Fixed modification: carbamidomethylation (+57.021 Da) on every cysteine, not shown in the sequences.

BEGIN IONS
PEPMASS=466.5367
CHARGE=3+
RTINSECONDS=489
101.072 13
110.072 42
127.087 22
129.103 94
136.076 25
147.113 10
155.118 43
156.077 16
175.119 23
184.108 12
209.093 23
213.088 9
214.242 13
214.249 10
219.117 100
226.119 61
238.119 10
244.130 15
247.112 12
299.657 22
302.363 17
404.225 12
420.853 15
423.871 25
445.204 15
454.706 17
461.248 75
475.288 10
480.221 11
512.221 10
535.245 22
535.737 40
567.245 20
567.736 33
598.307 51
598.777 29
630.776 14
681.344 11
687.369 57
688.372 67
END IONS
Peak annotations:
- Imm-Q, 101.072
- Imm-H, 110.072
- Imm-Y, 136.076
- y1, 175.119
- a2, 219.117
- b2, 247.112
- y5^2, 299.657
- y3, 404.225
- parent-64^3, 445.204
- y7^2, 454.706
- y4, 461.248
- y8-64^2, 480.221
- y8^2, 512.221
- y9-18^2, 567.245
- y9-17^2, 567.736
- y5, 598.307
- y6-64, 681.344
Candidate: M(ox)VQDYM(ox)HGTQR
Est. probability: 99%
PTMs: oxidation on M1 and oxidation on M6 | Mass error: +1.4 ppm | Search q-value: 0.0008 | Measured neutral mass: 1396.588 Da

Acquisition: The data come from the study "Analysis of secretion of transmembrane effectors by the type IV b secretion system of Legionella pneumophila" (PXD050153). Sampled organism(s): Legionella pneumophila. Enzyme used for proteolysis: trypsin. Recorded with HCD fragmentation (instrument: Q Exactive).